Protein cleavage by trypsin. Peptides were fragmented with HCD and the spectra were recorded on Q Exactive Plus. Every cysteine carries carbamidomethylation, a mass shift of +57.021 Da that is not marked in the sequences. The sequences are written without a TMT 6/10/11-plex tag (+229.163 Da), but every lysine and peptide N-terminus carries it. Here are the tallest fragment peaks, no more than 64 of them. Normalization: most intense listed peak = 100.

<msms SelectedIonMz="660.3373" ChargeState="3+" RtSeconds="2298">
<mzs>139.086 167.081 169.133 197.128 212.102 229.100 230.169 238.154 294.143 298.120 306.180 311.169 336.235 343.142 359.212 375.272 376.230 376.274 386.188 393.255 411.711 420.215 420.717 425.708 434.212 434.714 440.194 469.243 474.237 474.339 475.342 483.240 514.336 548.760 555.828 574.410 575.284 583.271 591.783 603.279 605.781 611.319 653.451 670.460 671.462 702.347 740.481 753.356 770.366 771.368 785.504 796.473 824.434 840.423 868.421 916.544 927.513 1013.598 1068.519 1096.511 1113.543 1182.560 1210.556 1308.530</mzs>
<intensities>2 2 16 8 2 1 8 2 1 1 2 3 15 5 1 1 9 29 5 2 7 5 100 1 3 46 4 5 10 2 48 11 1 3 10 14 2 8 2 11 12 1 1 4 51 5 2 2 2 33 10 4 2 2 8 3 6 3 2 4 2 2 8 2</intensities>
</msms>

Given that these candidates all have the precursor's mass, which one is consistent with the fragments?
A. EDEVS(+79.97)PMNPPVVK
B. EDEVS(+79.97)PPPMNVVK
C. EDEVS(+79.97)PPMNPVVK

Select C (EDEVS(+79.97)PPMNPVVK). Matched b and y ions per candidate: 12 for A, 10 for B and 15 for C.

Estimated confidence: firm, 99%
Annotated peaks: int(PV-CO) at 169.13, int(PV) at 197.13, int(NP) at 212.10, int(PM) at 229.10, tag ion at 230.17, int(NPV) at 311.17, y4++ at 336.24, int(PMN) at 343.14, b1 at 359.21, y1 at 376.27, y5++ at 393.26, int(PPMN) at 440.19, b2 at 474.24, y2 at 475.34, y8++ at 555.83, y3 at 574.41, a3 at 575.28, b3 at 603.28, y4-H2O at 653.45, y4 at 671.46, b4 at 702.35, b5-H3PO4 at 771.37, y5 at 785.50, b6-H3PO4 at 868.42, y6 at 916.54, y7 at 1013.60, b8-H3PO4 at 1096.51, b9-H3PO4 at 1210.56, b9 at 1308.53